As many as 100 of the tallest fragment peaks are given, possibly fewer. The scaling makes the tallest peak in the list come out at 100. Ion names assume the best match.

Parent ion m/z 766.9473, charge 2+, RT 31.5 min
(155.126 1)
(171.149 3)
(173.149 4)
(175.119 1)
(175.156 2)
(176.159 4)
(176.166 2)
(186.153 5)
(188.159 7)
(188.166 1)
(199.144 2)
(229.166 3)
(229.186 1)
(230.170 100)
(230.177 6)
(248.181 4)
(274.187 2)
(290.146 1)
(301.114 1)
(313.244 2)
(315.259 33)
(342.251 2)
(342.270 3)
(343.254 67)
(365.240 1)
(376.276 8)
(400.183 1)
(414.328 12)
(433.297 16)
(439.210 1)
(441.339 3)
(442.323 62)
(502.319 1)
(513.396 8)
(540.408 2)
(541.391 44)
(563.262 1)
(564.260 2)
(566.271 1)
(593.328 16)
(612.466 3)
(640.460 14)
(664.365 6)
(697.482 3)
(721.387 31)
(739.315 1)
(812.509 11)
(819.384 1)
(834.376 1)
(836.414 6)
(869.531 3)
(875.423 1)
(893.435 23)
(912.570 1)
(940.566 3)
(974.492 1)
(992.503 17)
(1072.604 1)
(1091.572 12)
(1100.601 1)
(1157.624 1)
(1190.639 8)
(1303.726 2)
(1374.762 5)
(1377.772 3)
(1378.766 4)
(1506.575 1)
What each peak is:
y1 +K[+229.1629] 376.28
y2 +G 433.30
y3 +C[+57.0215] 593.33
y4 +A 664.37
y5 +G 721.39
y6 +D 836.41
y7 +G 893.44
y8 +V 992.50
y9 +V 1091.57
y10 +V 1190.64
b1 +[+229.1629]-L 343.25
b2 +V 442.32
b3 +V 541.39
b4 +V 640.46
b5 +G 697.48
b6 +D 812.51
b7 +G 869.53
b8 +A 940.57
b9 +C[+57.0215] 1100.60
b10 +G 1157.62
y6-NH3 819.38
y7-H2O 875.42
y8-H2O 974.49
a1 315.26
a2 414.33
a3 513.40
a4 612.47
a8 912.57
a9 1072.60
VV-CO internal 171.15
VV internal 199.14
GDGA internal 301.11
whole tag 230.17
Matches:
1. [+229.1629]-LVVVGDGAC[+57.0215]GK[+229.1629] | near certain, 99%
Mods: a TMT 6/10/11-plex tag on the N-terminus, carbamidomethylation on C9 and a TMT 6/10/11-plex tag on K11; Matched intensity: 87%; Bonds covered: 10 of 10; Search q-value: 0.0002; Stretches of unproven order: none

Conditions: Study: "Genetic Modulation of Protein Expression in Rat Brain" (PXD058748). Sample origin: Rattus norvegicus. Experimental condition: material: whole brain. Digestion protease: trypsin. MS/MS on Orbitrap Fusion, fragmentation by HCD.